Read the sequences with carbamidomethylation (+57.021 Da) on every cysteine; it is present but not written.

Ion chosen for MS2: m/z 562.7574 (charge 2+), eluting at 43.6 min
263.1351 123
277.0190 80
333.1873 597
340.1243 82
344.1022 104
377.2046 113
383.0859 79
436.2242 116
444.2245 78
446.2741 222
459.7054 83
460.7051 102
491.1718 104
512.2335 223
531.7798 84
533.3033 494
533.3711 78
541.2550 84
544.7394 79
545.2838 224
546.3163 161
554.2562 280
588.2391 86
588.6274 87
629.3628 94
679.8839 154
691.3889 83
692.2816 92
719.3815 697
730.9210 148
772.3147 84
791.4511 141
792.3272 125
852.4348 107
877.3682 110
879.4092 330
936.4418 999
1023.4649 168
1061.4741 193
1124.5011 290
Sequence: TSGCWSLWK (99%)
Molecular formula: C51H73N13O14S; Theoretical neutral mass: 1123.5121 Da; Error: -10.5 ppm; Bond coverage: 7 of 8; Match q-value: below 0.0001; Neutral mass: 1123.500 Da; Residues the ladder does not order: W8-K9
Fragment annotation:
- y(7), 936.4418
- y(5), 719.3815
- y(2), 333.1873
- y(4), 533.3033
- y(6), 879.4092
- y(8)^2+, 512.2335
- y(3), 446.2741
- y(8), 1023.4649
- b(7), 792.3272

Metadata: Digestion enzyme: trypsin.